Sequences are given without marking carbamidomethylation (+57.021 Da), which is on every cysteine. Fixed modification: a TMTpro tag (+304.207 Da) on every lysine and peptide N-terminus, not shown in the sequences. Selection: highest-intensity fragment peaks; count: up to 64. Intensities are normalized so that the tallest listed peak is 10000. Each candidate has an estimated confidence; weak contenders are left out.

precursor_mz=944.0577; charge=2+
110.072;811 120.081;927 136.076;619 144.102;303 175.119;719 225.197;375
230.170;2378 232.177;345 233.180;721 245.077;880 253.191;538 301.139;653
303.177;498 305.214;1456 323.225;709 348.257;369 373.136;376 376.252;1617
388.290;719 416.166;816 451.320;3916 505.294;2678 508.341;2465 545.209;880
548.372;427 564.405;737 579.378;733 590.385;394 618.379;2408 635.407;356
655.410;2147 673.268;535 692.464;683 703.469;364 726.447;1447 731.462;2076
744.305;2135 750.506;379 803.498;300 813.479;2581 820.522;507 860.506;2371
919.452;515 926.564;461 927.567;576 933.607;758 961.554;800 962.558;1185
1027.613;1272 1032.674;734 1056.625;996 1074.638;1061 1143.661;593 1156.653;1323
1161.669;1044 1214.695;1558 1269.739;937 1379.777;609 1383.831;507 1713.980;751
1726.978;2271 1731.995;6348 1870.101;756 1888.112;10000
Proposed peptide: AELLETLSAFGK
Posterior probability: 99%
Other contenders: n/a
PTMs: only the fixed ones | Monoisotopic mass: 1886.1010 Da | Explained intensity: 47% | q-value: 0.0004 | Protein: Nuclear pore complex protein Nup205 (NUP205, A0A9F2R7A7) | Position in protein: 350-361 | Measured neutral mass: 1886.101 Da
Marked peaks: {"451.320": "y1", "505.294": "b2", "813.479": "y5", "508.341": "y2", "618.379": "b3", "860.506": "b5", "655.410": "y3", "731.462": "b4", "376.252": "b1", "1214.695": "b9-H2O", "305.214": "whole tag", "726.447": "y4", "1156.653": "y8", "1027.613": "y7", "1074.638": "b7", "1161.669": "b8", "1056.625": "b7-H2O", "1269.739": "y9", "120.081": "immonium F", "961.554": "b6", "1379.777": "b10", "1143.661": "b8-H2O", "926.564": "y6", "590.385": "a3", "348.257": "a1", "703.469": "a4"}

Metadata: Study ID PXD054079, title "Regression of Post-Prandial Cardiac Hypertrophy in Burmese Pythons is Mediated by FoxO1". The sample was obtained from Python bivittatus. The sample: material: heart ventricle tissue; mixed: pooled feeding timepoints (TMT multiplex). Digestion of the proteins employed trypsin. Measured on Q Exactive HF-X. Note that fragments of known charge are reported as if singly charged.